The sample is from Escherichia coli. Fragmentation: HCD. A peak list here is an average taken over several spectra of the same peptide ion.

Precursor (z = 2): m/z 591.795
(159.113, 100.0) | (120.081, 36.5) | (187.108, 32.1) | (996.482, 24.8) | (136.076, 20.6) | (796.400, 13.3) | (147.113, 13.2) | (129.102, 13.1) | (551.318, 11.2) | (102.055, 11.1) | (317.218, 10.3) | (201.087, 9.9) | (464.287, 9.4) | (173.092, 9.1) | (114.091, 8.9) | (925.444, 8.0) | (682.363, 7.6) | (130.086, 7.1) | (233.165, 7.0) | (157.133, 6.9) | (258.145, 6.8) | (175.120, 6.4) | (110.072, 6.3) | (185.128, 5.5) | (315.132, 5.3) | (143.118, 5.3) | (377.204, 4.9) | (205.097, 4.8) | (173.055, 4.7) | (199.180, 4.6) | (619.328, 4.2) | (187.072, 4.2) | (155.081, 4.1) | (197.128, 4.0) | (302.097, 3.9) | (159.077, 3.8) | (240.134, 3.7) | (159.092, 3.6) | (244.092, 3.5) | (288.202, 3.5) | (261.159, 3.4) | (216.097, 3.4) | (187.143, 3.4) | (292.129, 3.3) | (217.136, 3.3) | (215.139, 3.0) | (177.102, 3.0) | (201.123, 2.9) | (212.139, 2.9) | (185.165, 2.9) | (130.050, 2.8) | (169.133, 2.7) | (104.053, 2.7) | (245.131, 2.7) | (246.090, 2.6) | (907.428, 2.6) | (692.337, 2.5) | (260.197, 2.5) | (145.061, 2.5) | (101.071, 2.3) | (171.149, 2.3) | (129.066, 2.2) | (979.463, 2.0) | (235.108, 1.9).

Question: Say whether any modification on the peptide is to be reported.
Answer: None.

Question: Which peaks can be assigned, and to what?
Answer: 147.11 = y1 +K, 260.20 = y2 +L, 317.22 = y3 +G, 464.29 = y4 +F, 551.32 = y5 +S, 682.36 = y6 +M, 796.40 = y7 +N, 925.44 = y8 +E, 996.48 = y9 +A, 187.11 = b2 +SV, 258.15 = b3 +A, 129.10 = y1-H2O, 130.09 = y1-NH3, 907.43 = y8-H2O, 979.46 = y9-NH3, 240.13 = b3-H2O, 159.11 = a2, 173.09 = int. AE-CO, 177.10 = int. FG-CO, 201.09 = int. AE, 205.10 = int. FG, 216.10 = int. EN-CO, 235.11 = int. SF, 244.09 = int. EN, 246.09 = int. NM, 292.13 = int. SFG, 315.13 = int. AEN, 102.06 = Imm-E, 104.05 = Imm-M, 120.08 = Imm-F

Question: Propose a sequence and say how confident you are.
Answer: SVAENMSFGLK
Conf.: 0.99
Competing matches: none